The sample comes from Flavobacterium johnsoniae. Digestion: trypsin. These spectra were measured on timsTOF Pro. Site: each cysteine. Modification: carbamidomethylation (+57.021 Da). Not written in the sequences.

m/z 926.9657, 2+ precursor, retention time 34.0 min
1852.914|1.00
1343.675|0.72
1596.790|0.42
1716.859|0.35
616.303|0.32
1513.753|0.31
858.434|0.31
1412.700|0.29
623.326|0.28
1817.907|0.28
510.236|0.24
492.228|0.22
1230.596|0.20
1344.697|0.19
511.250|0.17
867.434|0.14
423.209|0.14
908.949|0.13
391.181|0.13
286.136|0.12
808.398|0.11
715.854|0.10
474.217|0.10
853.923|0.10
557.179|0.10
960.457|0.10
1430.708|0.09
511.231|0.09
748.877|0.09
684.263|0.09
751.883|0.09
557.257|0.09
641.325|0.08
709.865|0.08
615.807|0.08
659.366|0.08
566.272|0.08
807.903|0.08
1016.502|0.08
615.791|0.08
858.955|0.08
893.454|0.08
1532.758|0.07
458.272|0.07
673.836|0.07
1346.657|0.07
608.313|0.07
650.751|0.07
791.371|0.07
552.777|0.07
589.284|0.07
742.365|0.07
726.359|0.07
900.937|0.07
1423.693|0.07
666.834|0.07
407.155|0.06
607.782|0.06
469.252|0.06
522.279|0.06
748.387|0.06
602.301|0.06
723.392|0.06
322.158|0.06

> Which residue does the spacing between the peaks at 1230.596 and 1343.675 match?
The interval measures 113.079 and matches leucine or isoleucine (L/I), residue mass 113.084.

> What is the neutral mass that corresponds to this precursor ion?
A neutral mass of 1851.917 Da follows from (m/z − 1.00728) × 2.

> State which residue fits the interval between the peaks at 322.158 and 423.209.
Gap: 101.051 | Match: threonine (T) | Residue mass: 101.048

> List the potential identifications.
{"NTITKTDADGNVISTTTT": "99%"}

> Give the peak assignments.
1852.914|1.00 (p)
1343.675|0.72 (b13)
1596.790|0.42 (?)
1716.859|0.35 (b17-NH3)
616.303|0.32 (?)
1513.753|0.31 (b15-H2O)
858.434|0.31 (b17-H2O++)
1412.700|0.29 (b14-H2O)
623.326|0.28 (y6)
1817.907|0.28 (?)
510.236|0.24 (y5)
492.228|0.22 (y5-H2O)
1230.596|0.20 (b12)
1344.697|0.19 (?)
511.250|0.17 (?)
867.434|0.14 (b17++)
423.209|0.14 (y4)
908.949|0.13 (?)
391.181|0.13 (int. STTT)
286.136|0.12 (?)
808.398|0.11 (b16-NH3++)
715.854|0.10 (b14++)
474.217|0.10 (?)
853.923|0.10 (?)
557.179|0.10 (?)
960.457|0.10 (b9)
1430.708|0.09 (b14)
511.231|0.09 (?)
748.877|0.09 (?)
684.263|0.09 (?)
751.883|0.09 (?)
557.257|0.09 (b11-H2O++)
641.325|0.08 (?)
709.865|0.08 (?)
615.807|0.08 (b12++)
659.366|0.08 (b6)
566.272|0.08 (b11++)
807.903|0.08 (b16-H2O++)
1016.502|0.08 (?)
615.791|0.08 (?)
858.955|0.08 (?)
893.454|0.08 (y9)
1532.758|0.07 (?)
458.272|0.07 (?)
673.836|0.07 (?)
1346.657|0.07 (?)
608.313|0.07 (?)
650.751|0.07 (?)
791.371|0.07 (?)
552.777|0.07 (?)
589.284|0.07 (?)
742.365|0.07 (?)
726.359|0.07 (?)
900.937|0.07 (?)
1423.693|0.07 (y14)
666.834|0.07 (?)
407.155|0.06 (?)
607.782|0.06 (?)
469.252|0.06 (?)
522.279|0.06 (?)
748.387|0.06 (?)
602.301|0.06 (?)
723.392|0.06 (?)
322.158|0.06 (y3)

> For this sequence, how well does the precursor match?
Theory gives m/z 926.9604; the error is then +5.8 ppm.

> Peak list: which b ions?
b6, b9, b11, b12, b13, b14 and b17.